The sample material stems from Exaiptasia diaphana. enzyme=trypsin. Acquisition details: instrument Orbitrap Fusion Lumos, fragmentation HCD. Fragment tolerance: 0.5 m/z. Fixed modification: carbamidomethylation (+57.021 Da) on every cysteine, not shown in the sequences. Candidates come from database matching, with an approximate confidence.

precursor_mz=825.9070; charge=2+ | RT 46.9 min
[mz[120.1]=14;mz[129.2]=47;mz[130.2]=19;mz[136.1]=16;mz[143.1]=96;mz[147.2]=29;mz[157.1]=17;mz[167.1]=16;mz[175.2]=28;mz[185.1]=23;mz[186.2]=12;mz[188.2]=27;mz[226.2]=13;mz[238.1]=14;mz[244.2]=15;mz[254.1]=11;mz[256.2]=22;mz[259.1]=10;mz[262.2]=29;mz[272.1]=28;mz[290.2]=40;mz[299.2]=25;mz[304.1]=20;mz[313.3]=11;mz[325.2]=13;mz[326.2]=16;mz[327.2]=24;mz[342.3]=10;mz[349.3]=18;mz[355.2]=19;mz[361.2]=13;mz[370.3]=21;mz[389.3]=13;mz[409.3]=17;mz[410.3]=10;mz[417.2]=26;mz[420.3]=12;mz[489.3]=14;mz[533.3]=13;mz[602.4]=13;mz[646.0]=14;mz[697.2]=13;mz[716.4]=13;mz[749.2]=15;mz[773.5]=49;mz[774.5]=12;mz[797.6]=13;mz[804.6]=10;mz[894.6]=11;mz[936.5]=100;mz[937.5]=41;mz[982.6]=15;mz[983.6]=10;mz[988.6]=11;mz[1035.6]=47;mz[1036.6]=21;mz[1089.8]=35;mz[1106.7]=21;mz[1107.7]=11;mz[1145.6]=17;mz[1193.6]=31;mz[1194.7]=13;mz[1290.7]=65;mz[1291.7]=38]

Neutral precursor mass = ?
1649.799 Da, which is the difference m/z − 1.00728 multiplied by 2.

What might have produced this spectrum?
SSDAPSAVYGNLSNLR [0.99]

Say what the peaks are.
936.5: y_8, 1290.7: y_12, 773.5: y_7, 1035.6: y_9, 937.5: y_8 isotope, 290.2: b_3, 1291.7: y_12 isotope, 1193.6: y_11, 147.2: a_2, 262.2: a_3, 272.1: b_3-H2O, 175.2: y_1 or b_2, 1106.7: y_10, 1036.6: y_9 isotope, 1145.6: b_12-NH3, 157.1: b_2-H2O or y_1-H2O, 136.1: immonium Y, 489.3: y_4, 646.0: y_12++, 1194.7: y_11 isotope, 361.2: b_4, 602.4: y_5, 716.4: y_6, 774.5: y_7 isotope, 1107.7: y_10 isotope

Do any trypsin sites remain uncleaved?
No, none.